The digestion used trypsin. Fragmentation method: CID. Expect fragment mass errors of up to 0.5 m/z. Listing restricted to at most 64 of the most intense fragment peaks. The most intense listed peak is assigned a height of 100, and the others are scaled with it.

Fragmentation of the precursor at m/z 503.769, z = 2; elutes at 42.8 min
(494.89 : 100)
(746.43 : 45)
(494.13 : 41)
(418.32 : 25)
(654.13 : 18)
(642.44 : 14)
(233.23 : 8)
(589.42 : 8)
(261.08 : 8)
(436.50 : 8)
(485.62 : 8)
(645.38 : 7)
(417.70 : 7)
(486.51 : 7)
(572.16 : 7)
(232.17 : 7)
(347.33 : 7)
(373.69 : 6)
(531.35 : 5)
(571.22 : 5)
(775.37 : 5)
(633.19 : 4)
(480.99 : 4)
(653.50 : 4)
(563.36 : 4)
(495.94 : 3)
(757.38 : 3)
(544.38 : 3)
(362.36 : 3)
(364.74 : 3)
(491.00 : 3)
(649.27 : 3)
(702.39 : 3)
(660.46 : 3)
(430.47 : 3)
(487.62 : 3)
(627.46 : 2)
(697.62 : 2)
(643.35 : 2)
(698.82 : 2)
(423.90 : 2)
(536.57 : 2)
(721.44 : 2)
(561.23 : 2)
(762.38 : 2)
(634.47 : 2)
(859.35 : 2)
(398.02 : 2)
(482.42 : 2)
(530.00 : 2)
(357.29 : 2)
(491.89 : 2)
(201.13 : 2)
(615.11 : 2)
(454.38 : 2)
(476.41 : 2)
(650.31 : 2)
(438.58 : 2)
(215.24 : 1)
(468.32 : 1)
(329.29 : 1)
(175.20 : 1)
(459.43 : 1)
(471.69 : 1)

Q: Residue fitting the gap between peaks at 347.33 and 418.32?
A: A residue mass of 71.04, that of alanine (A), matches the observed gap of 70.99.

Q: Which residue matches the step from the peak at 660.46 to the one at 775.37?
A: The match is aspartate (D): gap 114.91, residue mass 115.03.

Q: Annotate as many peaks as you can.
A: [(175.20, "y(1)"), (232.17, "y(2)"), (347.33, "y(3)"), (418.32, "y(4)"), (531.35, "y(5)"), (645.38, "y(6)"), (746.43, "y(7)"), (373.69, "y(7)^2"), (362.36, "b(3)"), (589.42, "b(5)"), (660.46, "b(6)"), (775.37, "b(7)"), (627.46, "y(6)-H2O"), (642.44, "b(6)-H2O"), (757.38, "b(7)-H2O"), (233.23, "a(2)"), (494.89, "precursor-H2O^2")]

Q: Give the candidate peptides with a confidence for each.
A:
1) FLTNLADGR, probability 99%